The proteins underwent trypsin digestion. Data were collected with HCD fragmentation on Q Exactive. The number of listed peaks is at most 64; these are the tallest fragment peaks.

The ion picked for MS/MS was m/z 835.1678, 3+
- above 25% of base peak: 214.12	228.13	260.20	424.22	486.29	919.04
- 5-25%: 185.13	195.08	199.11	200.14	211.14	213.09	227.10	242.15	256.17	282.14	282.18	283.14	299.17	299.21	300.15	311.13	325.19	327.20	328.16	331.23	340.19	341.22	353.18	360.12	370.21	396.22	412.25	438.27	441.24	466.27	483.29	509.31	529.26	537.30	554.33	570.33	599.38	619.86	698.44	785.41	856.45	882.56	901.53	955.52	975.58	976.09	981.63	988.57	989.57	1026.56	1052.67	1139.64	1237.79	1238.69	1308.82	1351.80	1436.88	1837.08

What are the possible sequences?
- AAALNIIPTTTGAAK(cam)AVALVIPELK (prob. 90%)

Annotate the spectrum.
- 185.13: AL internal
- 199.11: PT internal
- 200.14: LN-CO internal
- 211.14: IP internal
- 214.12: b3
- 227.10: PE internal
- 228.13: LN internal
- 242.15: AVA internal
- 256.17: AAL internal
- 260.20: y2
- 282.14: PTT-H2O internal
- 299.17: ALN internal
- 299.21: a4
- 300.15: PTT internal
- 327.20: b4
- 340.19: IPE internal
- 341.22: LNI internal
- 370.21: AALN internal
- 412.25: ALNI internal
- 424.22: b5-NH3
- 438.27: NIIP internal
- 441.24: b5
- 486.29: y4
- 529.26: PTTTGA internal
- 537.30: b6-NH3
- 554.33: b6
- 599.38: y5
- 698.44: y6
- 882.56: y8
- 919.04: y18++
- 975.58: y19++
- 976.09: y19++ M+1
- 981.63: y9
- 1052.67: y10
- 1237.79: y11
- 1308.82: y12
- 1436.88: y14
- 1837.08: y18

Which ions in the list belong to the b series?
b3, b4, b5 and b6.